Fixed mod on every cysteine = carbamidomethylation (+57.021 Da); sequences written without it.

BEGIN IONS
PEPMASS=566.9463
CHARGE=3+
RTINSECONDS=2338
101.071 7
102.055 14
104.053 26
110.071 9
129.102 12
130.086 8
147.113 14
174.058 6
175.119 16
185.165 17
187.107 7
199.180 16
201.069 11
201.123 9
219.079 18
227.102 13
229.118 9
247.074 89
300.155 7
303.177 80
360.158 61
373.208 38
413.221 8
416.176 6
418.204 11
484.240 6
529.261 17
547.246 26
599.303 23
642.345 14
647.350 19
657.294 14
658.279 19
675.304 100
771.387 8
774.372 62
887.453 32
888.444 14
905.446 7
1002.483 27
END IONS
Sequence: KGDDLLETNNPEPEK
ID confidence: 99%
Monoisotopic mass: 1697.8108 Da | Precursor mass error: +3.7 ppm | Backbone bonds with an ion: 7 of 14 | Protein: Trimethylguanosine synthase (TGS1, Q96RS0) | Location: 558-572 | Taxon: Homo sapiens | Observed mass: 1697.817 Da | Residues the ladder does not order: K1-D4, T8-N10, P11-E12, P13-E14
Annotated peaks:
- y3, 373.208
- y5, 599.303
- b5, 529.261
- y1, 147.113
- b6, 642.345
- imm E, 102.055
- y1-H2O, 129.102
- y1-NH3, 130.086
- b7, 771.387
- y5^2+, 300.155
- y3^2+, 187.107
- b4, 416.176
- y4-H2O, 484.240
Looks chimeric with: MDLVQEDQR (2+, m/z 567.27): y1 175.119, b2 247.074, y2 303.177, b3 360.158, y3 418.204, y4 547.246, y5 675.304, y6 774.372, y7 887.453, y8 1002.483

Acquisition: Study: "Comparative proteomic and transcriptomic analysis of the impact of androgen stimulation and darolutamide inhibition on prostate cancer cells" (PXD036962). Origin (species): Homo sapiens. The proteins had been digested by trypsin. The measurements used Q Exactive Plus as the mass spectrometer and HCD for fragmentation.